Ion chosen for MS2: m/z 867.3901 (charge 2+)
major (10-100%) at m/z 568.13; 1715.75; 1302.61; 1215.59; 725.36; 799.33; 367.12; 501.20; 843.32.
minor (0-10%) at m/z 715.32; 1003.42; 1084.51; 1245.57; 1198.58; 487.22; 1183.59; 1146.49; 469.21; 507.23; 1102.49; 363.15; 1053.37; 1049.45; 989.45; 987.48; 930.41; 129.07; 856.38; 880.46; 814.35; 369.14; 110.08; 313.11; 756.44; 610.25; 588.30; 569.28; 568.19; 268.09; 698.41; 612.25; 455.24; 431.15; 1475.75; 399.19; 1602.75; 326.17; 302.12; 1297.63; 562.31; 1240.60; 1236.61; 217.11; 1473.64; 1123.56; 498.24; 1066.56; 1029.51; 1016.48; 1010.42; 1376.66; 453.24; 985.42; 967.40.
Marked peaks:
1302.61  y12
1215.59  y11
725.36  y7
501.20  b5-H2O
1084.51  y10-H2O
1245.57  b11
1198.58  y11-NH3
1146.49  b10
1102.49  y10
987.48  y9
313.11  b3-H2O
588.30  y6
1473.64  b14
ID: TDNTSLDDFHVNGGEL - 0.99
Chemical formula: C72H108N20O30
Calculated monoisotopic mass: 1732.7540 Da
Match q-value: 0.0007
Protein's organism: Homo sapiens
Residues whose order the peaks leave open: T1-T4, D8-F9, N12-G14, E15-L16

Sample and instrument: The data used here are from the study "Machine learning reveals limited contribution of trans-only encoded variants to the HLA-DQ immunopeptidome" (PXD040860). Species of origin: Homo sapiens. Experimental condition: run type: fraction series; strain: IHW09063; material: HLA-homozygous B lymphoblastoid cells; medium: RPMI with 15% fetal bovine serum and sodium pyruvate; extract: HLA-DQ-bound peptides (SPVL3 antibody affinity eluate); fraction: RP-HPLC fraction 21. Note that the peptides were measured with no protease digestion. Tandem mass spectra were obtained on TripleTOF 5600.